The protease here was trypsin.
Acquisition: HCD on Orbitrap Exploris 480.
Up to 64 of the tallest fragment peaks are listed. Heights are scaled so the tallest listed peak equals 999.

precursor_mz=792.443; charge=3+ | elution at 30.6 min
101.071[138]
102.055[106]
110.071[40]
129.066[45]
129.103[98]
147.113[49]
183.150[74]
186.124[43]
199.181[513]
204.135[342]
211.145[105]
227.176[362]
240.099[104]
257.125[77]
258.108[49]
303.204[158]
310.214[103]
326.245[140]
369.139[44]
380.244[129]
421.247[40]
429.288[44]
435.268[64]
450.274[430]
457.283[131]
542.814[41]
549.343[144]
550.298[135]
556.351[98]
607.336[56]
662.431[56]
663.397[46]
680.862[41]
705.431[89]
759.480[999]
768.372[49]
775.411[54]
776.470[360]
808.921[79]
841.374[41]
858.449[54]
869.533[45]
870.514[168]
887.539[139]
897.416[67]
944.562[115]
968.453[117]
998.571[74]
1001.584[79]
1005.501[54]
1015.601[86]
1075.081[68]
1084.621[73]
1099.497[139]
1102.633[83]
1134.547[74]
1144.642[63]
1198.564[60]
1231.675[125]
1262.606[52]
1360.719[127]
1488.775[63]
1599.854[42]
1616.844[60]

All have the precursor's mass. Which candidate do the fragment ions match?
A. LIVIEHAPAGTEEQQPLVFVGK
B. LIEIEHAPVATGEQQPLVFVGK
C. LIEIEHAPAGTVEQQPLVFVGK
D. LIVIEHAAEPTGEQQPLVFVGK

Answer: A, LIVIEHAPAGTEEQQPLVFVGK. Count of matched b and y ions: 26 for A, 19 for B, 19 for C and 23 for D.

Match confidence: secure
Fragment matches: y1+ 147.113 | y2+ 204.135 | y3+ 303.204 | y4+ 450.274 | y5+ 549.343 | y6+ 662.431 | y7+ 759.480 | y7++ 380.244 | y8+ 887.539 | y9+ 1015.601 | y10+ 1144.642 | y15+ 1599.854 | y20++ 1075.081 | b2+ 227.176 | b3+ 326.245 | b6+ 705.431 | b7+ 776.470 | b9+ 944.562 | b10+ 1001.584 | b11+ 1102.633 | b12+ 1231.675 | b13+ 1360.719 | b13++ 680.862 | b14+ 1488.775 | b15+ 1616.844 | b15++ 808.921 | y1-H2O+ 129.103 | y2-H2O+ 186.124 | y8-NH3+ 870.514 | y9-NH3+ 998.571 | b11-H2O+ 1084.621 | b11-H2O++ 542.814 | b12-H2O++ 607.336 | a2+ 199.181 | int AG 129.066 | int PL-CO 183.150 | int PL 211.145 | int EQ-H2O 240.099 | int QQ 257.125 | int EQ 258.108 | int PLV 310.214 | int PLVF 457.283 | int PLVFV 556.351 | imm(Q) 101.071 | imm(E) 102.055 | imm(H) 110.071